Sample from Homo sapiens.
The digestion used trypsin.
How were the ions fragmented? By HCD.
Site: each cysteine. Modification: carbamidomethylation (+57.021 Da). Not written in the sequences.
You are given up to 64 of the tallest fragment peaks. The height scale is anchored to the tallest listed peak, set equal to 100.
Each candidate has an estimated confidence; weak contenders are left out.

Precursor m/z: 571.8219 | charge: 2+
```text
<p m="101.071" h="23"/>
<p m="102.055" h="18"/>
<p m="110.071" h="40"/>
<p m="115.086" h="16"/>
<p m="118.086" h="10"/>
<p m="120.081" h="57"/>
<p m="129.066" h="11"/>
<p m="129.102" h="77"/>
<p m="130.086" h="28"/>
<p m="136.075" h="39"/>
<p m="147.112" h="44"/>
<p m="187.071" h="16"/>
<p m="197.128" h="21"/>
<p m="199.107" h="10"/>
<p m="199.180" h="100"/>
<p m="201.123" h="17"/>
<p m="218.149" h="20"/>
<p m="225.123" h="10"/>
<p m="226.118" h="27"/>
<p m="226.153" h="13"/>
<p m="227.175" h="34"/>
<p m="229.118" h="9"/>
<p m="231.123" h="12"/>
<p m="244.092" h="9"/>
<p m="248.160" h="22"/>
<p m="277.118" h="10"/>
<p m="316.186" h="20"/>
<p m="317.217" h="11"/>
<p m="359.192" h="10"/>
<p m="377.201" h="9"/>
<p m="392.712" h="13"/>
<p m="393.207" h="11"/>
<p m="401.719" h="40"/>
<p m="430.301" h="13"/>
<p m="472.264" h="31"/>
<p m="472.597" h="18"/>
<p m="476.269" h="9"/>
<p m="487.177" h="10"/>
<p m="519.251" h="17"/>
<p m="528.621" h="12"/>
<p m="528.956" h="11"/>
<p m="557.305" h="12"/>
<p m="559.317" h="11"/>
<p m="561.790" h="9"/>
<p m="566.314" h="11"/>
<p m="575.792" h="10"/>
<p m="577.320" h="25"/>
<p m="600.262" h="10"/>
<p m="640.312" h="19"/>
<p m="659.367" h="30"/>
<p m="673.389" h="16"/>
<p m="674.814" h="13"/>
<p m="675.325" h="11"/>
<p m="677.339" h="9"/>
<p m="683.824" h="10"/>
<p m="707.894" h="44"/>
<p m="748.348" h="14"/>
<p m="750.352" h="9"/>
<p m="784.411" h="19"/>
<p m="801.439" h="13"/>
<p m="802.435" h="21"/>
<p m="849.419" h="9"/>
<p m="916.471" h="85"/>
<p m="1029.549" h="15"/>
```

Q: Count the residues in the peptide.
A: Number of residues: 10.

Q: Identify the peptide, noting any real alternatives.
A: LLDQNELVAK (0.99)

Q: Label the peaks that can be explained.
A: 147.112 y1; 218.149 y2; 317.217 y3; 430.301 y4; 673.389 y6; 801.439 y7; 916.471 y8; 1029.549 y9; 227.175 b2; 129.102 y1-H2O; 130.086 y1-NH3; 201.123 y2-NH3; 784.411 y7-NH3; 392.712 y7-NH3 2+; 199.180 a2; 487.177 DQNE internal; 101.071 immonium Q; 102.055 immonium E

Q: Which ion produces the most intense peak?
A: It is a2 at m/z 199.180: the first 2 residues (LL), charge 1+, minus CO.

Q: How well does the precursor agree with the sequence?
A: The deviation from the calculated m/z of 571.8244 is -4.4 ppm.

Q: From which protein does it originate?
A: cGMP-dependent 3',5'-cyclic phosphodiesterase (PDE2A, O00408), residues 434 to 443.